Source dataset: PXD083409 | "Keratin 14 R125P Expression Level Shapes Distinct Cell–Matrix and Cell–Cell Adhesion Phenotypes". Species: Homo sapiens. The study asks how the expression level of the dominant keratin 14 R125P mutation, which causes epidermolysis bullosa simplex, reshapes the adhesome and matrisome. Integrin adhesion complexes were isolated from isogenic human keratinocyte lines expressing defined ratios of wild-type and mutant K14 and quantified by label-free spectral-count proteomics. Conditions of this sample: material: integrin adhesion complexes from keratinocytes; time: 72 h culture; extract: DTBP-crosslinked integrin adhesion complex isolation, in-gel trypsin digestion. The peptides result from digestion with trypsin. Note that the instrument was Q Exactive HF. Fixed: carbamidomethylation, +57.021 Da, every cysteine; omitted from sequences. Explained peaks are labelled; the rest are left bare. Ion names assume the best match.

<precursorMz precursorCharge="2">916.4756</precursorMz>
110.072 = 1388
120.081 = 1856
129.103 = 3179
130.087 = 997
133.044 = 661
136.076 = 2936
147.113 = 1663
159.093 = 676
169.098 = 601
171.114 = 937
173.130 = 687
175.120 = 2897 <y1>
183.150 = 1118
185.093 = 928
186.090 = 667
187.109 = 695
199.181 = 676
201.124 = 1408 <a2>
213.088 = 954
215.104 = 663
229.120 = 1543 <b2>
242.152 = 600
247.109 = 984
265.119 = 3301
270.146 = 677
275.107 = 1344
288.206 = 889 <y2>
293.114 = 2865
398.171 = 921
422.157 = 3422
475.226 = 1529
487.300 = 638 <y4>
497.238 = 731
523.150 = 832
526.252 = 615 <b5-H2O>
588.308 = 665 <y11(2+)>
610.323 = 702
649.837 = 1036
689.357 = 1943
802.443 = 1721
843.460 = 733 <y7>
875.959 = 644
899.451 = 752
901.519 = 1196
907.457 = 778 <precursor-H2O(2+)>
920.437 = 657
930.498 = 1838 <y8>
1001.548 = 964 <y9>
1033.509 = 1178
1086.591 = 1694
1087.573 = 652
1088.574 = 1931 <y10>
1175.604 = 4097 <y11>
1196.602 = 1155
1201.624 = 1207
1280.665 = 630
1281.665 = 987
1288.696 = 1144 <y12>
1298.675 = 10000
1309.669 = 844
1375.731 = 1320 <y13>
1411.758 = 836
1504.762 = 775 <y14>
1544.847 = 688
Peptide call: IDVESLSSASQLDQALR, 99%
Modified residues: none
Molecular formula: C76H130N22O30
Share of listed intensity explained: 25%
Backbone bonds with an ion: 12 of 16
Species: Homo sapiens
Observed mass: 1830.937 Da